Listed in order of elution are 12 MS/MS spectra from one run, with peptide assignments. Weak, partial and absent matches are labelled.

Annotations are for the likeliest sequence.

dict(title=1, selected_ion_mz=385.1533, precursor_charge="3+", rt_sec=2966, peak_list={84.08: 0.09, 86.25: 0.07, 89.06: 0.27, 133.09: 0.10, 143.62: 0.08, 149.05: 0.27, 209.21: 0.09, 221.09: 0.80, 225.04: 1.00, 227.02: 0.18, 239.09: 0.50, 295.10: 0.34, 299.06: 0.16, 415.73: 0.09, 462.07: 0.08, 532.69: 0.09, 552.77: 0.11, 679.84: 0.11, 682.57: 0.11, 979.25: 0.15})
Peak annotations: no assignments
Best candidate: not identified

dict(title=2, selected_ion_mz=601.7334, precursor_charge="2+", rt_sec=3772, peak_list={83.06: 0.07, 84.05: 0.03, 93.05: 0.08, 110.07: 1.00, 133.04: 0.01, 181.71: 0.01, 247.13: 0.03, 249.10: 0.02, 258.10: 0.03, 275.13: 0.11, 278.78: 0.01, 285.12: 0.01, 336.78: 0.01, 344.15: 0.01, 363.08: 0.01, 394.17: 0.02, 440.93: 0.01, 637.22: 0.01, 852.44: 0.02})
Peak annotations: no assignments
Best candidate: not identified

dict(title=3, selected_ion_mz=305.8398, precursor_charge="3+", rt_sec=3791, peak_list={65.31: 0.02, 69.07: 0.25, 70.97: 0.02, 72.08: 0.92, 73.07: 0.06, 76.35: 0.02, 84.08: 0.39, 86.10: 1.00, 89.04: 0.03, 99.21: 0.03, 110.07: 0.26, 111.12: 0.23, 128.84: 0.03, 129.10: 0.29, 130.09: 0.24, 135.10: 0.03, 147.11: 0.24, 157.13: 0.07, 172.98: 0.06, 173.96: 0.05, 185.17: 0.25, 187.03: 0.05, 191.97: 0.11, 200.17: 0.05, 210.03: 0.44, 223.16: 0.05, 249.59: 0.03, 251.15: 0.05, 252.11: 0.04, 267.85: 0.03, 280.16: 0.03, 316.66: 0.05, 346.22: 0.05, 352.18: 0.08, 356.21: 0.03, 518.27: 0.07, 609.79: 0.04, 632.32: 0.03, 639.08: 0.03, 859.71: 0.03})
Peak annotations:
m/z 147.11: y1
m/z 518.27: y4
m/z 632.32: y5
m/z 316.66: y5++
m/z 352.18: y6++
m/z 129.10: y1-H2O
m/z 130.09: y1-NH3
m/z 185.17: a2
m/z 252.11: int(NH)
m/z 72.08: immonium V
m/z 84.08: immonium K-NH3
m/z 86.10: immonium L/I
m/z 110.07: immonium H
Best candidate: VIANHYAK
Confidence in the match: moderate

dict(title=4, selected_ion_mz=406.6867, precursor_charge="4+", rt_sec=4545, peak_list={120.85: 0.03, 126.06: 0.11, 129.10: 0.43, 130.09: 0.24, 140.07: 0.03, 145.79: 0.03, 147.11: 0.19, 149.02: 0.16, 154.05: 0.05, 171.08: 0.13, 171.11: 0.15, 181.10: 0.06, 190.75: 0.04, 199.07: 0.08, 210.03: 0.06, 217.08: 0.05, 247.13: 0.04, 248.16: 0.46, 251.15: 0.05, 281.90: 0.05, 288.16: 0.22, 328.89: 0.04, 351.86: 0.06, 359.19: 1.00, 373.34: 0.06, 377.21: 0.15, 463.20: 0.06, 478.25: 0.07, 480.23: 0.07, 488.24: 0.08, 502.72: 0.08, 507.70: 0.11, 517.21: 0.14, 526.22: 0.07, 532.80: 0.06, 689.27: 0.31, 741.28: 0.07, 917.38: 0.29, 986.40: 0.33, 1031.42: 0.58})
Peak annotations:
m/z 147.11: y1
m/z 248.16: y2
m/z 377.21: y3
m/z 478.25: y4
m/z 288.16: y5++
m/z 217.08: b2
m/z 129.10: y1-H2O
m/z 130.09: y1-NH3
m/z 359.19: y3-H2O
m/z 199.07: b2-H2O
m/z 689.27: b6-H2O
m/z 917.38: b8-H2O
m/z 1031.42: b9-H2O
m/z 251.15: int(HL)
Best candidate: ESSEHHLDNPTETK
Confidence in the match: strong

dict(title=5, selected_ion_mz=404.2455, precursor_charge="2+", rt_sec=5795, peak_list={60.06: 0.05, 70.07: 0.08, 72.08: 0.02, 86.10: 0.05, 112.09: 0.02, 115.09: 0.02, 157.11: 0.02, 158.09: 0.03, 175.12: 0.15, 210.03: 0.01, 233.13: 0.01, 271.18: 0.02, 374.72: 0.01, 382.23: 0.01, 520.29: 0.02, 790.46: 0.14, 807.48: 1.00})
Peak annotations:
m/z 175.12: y1
m/z 520.29: b5
m/z 157.11: y1-H2O
m/z 158.09: y1-NH3
m/z 271.18: y2-NH3
m/z 807.48: p
m/z 70.07: immonium P
m/z 86.10: immonium L/I
m/z 112.09: immonium R-NH3
Best candidate: HAPTILR
Confidence in the match: weak

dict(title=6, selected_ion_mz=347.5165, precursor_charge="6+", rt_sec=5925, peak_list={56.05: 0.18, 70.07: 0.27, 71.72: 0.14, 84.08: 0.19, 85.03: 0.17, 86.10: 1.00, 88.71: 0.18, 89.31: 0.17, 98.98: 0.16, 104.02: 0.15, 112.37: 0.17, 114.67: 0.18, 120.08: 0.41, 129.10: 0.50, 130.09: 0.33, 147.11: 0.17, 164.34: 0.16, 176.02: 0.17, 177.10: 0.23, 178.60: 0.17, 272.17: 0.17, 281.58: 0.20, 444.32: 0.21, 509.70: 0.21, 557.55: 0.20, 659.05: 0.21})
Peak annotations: no assignments
Best candidate: unidentified

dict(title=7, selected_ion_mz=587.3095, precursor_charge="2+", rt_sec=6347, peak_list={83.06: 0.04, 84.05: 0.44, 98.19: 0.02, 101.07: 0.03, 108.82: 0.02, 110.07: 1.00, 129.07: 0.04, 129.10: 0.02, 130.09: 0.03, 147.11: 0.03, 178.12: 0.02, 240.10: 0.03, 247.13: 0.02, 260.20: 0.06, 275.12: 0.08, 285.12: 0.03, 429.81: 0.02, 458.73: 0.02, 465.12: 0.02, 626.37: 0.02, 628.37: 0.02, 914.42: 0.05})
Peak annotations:
m/z 147.11: y1
m/z 260.20: y2
m/z 914.42: b9
m/z 129.10: y1-H2O
m/z 130.09: y1-NH3
m/z 101.07: a1
m/z 84.05: immonium E-H2O
Best candidate: QLVESDANGLK
Confidence in the match: weak

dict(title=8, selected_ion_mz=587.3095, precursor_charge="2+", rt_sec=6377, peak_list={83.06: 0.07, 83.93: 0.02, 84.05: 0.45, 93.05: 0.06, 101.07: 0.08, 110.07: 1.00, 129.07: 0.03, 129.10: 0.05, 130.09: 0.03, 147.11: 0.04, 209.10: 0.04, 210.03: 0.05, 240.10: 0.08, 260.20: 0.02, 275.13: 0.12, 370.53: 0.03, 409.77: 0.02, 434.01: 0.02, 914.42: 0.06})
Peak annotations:
m/z 147.11: y1
m/z 260.20: y2
m/z 914.42: b9
m/z 129.10: y1-H2O
m/z 130.09: y1-NH3
m/z 101.07: a1
m/z 84.05: immonium E-H2O
Best candidate: QLVESDANGLK
Confidence in the match: weak

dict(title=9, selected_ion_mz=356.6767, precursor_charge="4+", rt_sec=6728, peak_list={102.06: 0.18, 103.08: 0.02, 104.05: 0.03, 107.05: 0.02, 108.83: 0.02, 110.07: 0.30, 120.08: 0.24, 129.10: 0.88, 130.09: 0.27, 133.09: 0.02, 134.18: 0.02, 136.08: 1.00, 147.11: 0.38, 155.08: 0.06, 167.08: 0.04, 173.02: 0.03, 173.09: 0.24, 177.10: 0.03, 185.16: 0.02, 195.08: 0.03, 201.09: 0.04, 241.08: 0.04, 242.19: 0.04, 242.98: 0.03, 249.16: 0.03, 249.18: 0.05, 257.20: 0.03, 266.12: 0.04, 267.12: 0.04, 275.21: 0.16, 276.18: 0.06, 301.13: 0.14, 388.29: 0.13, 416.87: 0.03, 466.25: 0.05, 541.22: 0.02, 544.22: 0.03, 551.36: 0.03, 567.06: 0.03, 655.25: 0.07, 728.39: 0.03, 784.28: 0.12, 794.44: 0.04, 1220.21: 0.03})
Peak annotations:
m/z 147.11: y1
m/z 275.21: y2
m/z 388.29: y3
m/z 276.18: y4++
m/z 794.44: y6
m/z 466.25: y7++
m/z 201.09: b2
m/z 129.10: y1-H2O
m/z 130.09: y1-NH3
m/z 257.20: y2-H2O
m/z 173.09: a2
m/z 242.19: int(LK)
m/z 266.12: int(HQ)
m/z 301.13: int(YH)
m/z 544.22: int(YHQD)
m/z 102.06: immonium E
m/z 110.07: immonium H
m/z 136.08: immonium Y
Best candidate: AEEYHQDYLKK
Confidence in the match: very strong
Source protein: Peptide methionine sulfoxide reductase MsrA/MsrB (msrAB, O25011)
Protein's organism: Helicobacter pylori

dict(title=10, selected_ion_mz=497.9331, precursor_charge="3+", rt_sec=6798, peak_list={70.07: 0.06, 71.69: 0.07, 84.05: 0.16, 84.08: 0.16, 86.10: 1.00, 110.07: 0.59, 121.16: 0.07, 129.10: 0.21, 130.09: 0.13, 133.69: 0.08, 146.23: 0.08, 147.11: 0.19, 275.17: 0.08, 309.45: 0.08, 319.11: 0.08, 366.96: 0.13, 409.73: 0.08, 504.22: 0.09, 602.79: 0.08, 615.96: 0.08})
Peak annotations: no assignments
Best candidate: unidentified

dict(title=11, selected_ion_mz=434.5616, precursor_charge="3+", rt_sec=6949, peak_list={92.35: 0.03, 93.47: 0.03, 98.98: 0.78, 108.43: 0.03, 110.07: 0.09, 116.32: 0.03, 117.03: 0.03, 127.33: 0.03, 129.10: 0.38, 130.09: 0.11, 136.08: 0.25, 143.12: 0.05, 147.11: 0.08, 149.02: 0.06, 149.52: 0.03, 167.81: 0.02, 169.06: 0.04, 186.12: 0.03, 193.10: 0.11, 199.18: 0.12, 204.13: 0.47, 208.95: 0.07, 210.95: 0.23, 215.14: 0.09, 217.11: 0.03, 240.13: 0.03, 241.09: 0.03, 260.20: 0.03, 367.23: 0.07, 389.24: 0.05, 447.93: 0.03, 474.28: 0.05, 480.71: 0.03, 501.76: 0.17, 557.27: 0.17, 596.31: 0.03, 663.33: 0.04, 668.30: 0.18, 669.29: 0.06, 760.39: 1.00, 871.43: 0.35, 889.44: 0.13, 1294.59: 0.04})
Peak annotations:
m/z 147.11: y1
m/z 204.13: y2
m/z 663.33: y6
m/z 760.39: y7
m/z 889.44: y8
m/z 501.76: y9++
m/z 129.10: y1-H2O
m/z 130.09: y1-NH3
m/z 186.12: y2-H2O
m/z 871.43: y8-H2O
m/z 169.06: b2-H2O
m/z 557.27: int(PSRTD)
Best candidate: EGLIEPSRTDGK
Confidence in the match: very strong

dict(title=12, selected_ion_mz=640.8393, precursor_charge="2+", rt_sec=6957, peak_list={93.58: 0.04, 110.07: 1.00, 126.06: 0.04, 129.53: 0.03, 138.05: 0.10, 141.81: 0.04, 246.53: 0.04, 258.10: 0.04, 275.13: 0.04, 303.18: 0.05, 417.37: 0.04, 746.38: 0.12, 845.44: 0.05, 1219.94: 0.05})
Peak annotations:
m/z 303.18: y2
m/z 746.38: y6
m/z 845.44: y7
m/z 110.07: immonium H
Best candidate: ALNHVTINDQR
Confidence in the match: moderate

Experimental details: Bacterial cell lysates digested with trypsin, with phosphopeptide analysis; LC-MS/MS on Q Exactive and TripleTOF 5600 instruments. Proteolysis: trypsin.